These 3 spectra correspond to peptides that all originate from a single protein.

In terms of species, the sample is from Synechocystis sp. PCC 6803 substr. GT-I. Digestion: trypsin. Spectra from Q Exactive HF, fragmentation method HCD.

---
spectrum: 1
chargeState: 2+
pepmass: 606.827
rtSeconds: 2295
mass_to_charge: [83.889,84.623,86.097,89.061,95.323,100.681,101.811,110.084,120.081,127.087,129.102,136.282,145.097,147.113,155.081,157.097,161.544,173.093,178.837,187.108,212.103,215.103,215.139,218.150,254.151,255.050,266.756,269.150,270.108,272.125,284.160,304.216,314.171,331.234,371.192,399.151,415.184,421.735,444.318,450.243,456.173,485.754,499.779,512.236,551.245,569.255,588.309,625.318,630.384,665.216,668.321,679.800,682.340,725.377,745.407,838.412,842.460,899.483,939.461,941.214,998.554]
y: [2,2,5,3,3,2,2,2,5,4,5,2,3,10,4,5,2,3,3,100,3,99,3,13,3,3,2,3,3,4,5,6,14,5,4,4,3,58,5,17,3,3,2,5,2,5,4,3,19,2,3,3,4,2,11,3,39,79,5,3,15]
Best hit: DVVGPDGEIIAK
Certainty: confident
Fragment matches: 147.113 = y1, 218.150 = y2, 331.234 = y3, 444.318 = y4, 630.384 = y6, 745.407 = y7, 842.460 = y8, 421.735 = y8^2, 899.483 = y9, 450.243 = y9^2, 998.554 = y10, 499.779 = y10^2, 215.103 = b2, 314.171 = b3, 371.192 = b4, 129.102 = y1-18, 187.108 = a2, 127.087 = internal GP-28, 155.081 = internal GP, 157.097 = internal VG, 254.151 = internal VGP, 270.108 = internal GPD, 399.151 = internal PDGE, 415.184 = internal DGEI, 512.236 = internal PDGEI, 625.318 = internal PDGEII, 86.097 = immonium L/I

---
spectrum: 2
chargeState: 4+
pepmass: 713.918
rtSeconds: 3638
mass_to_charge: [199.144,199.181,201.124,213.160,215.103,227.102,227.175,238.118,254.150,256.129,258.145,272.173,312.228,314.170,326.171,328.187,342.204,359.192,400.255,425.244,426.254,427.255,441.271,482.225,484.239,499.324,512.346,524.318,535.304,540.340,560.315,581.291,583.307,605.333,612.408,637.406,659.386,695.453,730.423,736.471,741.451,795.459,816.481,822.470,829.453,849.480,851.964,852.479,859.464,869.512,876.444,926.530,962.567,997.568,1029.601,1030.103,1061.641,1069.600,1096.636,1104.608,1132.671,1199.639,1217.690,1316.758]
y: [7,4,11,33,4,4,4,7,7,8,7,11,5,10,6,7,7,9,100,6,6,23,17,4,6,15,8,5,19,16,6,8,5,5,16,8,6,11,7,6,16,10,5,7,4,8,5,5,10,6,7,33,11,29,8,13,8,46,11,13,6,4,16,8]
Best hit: LVVDLPSAPEVKPGQLLVAGQELVPGVK
Certainty: confident
Fragment matches: 400.255 = y4, 499.324 = y5, 612.408 = y6, 741.451 = y7, 869.512 = y8, 926.530 = y9, 997.568 = y10, 1096.636 = y11, 1029.601 = y20^2, 213.160 = b2, 312.228 = b3, 427.255 = b4, 540.340 = b5, 795.459 = b8, 822.470 = b16^2, 852.479 = y8-17, 426.254 = y8-18^2, 512.346 = a5, 199.144 = internal VV, 199.181 = internal LL-28, 215.103 = internal VD, 227.102 = internal PE, 227.175 = internal LL, 238.118 = internal PSA-18, 254.150 = internal VPG, 256.129 = internal PSA, 314.170 = internal VVD, 326.171 = internal DLP, 328.187 = internal VDL, 342.204 = internal ELV, 482.225 = internal PSAPE, 581.291 = internal PSAPEV, 1030.103 = y20^2 M+1

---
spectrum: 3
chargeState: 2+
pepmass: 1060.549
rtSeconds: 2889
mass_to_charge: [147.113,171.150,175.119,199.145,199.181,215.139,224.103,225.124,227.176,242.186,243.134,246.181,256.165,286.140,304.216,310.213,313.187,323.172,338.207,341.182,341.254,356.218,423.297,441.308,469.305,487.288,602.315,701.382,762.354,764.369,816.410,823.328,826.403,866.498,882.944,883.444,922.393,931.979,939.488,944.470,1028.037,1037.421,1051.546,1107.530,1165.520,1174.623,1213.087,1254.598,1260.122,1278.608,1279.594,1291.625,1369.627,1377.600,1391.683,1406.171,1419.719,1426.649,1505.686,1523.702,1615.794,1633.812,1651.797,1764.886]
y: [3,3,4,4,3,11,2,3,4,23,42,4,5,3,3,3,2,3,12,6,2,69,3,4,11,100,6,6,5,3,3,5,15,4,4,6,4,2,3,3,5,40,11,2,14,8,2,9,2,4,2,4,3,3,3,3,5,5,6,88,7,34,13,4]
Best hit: EIIIKPGDFYQDVDPGSVK
Certainty: confident
Fragment matches: 147.113 = y1, 246.181 = y2, 487.288 = y5, 602.315 = y6, 701.382 = y7, 816.410 = y8, 944.470 = y9, 1107.530 = y10, 1254.598 = y11, 1369.627 = y12, 1426.649 = y13, 1523.702 = y14, 762.354 = y14^2, 1651.797 = y15, 826.403 = y15^2, 1764.886 = y16, 882.944 = y16^2, 939.488 = y17^2, 243.134 = b2, 356.218 = b3, 469.305 = b4, 866.498 = b8, 1419.719 = b12, 1633.812 = b14, 1505.686 = y14-18, 225.124 = b2-18, 338.207 = b3-18, 1615.794 = b14-18, 215.139 = a2, 441.308 = a4, 1051.546 = precursor-18^2, 199.181 = internal II-28, 227.176 = internal II, 242.186 = internal IK, 341.182 = internal PGSV, 883.444 = y16^2 M+1

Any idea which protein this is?
DNA-directed RNA polymerase subunit beta' (rpoC2, P73334).

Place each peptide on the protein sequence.
DVVGPDGEIIAK (247-258), EIIIKPGDFYQDVDPGSVK (669-687), LVVDLPSAPEVKPGQLLVAGQELVPGVK (890-917).

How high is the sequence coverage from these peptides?
59 of 1317 amino acid residues (4%).